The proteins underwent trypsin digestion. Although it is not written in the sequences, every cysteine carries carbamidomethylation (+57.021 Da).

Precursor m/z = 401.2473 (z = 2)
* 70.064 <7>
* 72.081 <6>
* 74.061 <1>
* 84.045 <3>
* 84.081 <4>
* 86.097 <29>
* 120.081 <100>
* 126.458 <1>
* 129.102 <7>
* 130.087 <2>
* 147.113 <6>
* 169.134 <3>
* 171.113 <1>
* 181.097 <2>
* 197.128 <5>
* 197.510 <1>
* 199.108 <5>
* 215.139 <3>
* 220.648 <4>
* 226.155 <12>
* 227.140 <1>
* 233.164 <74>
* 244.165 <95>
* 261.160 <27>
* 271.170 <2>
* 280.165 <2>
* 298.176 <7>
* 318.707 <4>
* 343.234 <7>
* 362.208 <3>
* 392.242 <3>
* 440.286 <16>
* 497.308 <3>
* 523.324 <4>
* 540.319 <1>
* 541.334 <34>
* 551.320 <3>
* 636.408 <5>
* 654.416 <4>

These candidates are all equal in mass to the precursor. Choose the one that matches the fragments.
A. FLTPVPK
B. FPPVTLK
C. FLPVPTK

A, that is, FLTPVPK.

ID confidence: firm, 99%
What each peak is: 70.064 (imm. P), 72.081 (imm. V), 74.061 (imm. T), 84.081 (imm. K-17), 86.097 (imm. L/I), 120.081 (imm. F), 129.102 (y1-18), 130.087 (y1-17), 147.113 (y1), 169.134 (internal PV-28), 171.113 (internal TP-28), 181.097 (internal TP-18), 197.128 (internal PV), 199.108 (internal TP), 215.139 (internal LT), 220.648 (y4^2), 226.155 (y2-18), 227.140 (y2-17), 233.164 (a2), 244.165 (y2), 261.160 (b2), 271.170 (y5^2), 280.165 (internal TPV-18), 298.176 (internal TPV), 318.707 (y6-18^2), 343.234 (y3), 362.208 (b3), 392.242 (p-18^2), 440.286 (y4), 523.324 (y5-18), 540.319 (b5-18), 541.334 (y5), 636.408 (y6-18), 654.416 (y6)